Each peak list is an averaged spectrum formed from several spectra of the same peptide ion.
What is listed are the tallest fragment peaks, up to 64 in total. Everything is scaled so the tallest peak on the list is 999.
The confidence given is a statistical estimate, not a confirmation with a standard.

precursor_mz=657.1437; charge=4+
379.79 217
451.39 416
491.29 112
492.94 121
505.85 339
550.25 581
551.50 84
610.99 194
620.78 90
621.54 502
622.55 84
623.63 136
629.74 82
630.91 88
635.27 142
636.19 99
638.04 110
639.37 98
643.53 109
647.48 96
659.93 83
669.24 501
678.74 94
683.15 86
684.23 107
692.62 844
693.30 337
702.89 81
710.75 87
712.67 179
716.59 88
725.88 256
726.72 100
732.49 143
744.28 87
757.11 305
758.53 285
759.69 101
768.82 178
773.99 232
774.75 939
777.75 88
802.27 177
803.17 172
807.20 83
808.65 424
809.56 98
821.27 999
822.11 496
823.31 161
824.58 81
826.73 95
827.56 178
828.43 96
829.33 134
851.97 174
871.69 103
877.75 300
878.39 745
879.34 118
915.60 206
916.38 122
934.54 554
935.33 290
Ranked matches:
* (itraq8)-WSK(itraq8)PYIEEIIHAVK(itraq8): confident, 99%
PTMs: an iTRAQ 8-plex tag on the N-terminus, an iTRAQ 8-plex tag on K3 and an iTRAQ 8-plex tag on K14
Elemental formula: C103[13C]21H197N28[15N]3O30
Monoisotopic mass: 2624.5458 Da
Cleavages seen: 10 of 13
Species: Arabidopsis thaliana
Matched peaks:
379.79 217 ?
451.39 416 y1
491.29 112 b1
492.94 121 ?
505.85 339 b3++
550.25 581 y2 or a2
551.50 84 ?
610.99 194 ?
620.78 90 ?
621.54 502 y3
622.55 84 y3 13C
623.63 136 ?
629.74 82 ?
630.91 88 ?
635.27 142 ?
636.19 99 ?
638.04 110 ?
639.37 98 ?
643.53 109 ?
647.48 96 ?
659.93 83 ?
669.24 501 b11+++
678.74 94 y9++
683.15 86 ?
684.23 107 ?
692.62 844 b6++
693.30 337 ?
702.89 81 ?
710.75 87 ?
712.67 179 ?
716.59 88 ?
725.88 256 ?
726.72 100 ?
732.49 143 ?
744.28 87 ?
757.11 305 b7++
758.53 285 y4
759.69 101 y4 13C
768.82 178 ?
773.99 232 ?
774.75 939 ?
777.75 88 ?
802.27 177 ?
803.17 172 ?
807.20 83 ?
808.65 424 y11++
809.56 98 ?
821.27 999 b8++
822.11 496 ?
823.31 161 ?
824.58 81 ?
826.73 95 ?
827.56 178 ?
828.43 96 ?
829.33 134 ?
851.97 174 ?
871.69 103 y5
877.75 300 ?
878.39 745 b9++
879.34 118 ?
915.60 206 ?
916.38 122 ?
934.54 554 b10++
935.33 290 ?

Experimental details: Sample source (organism): Arabidopsis thaliana. Fragmentation: CID. The fragment scans are low resolution (about ±0.5 m/z).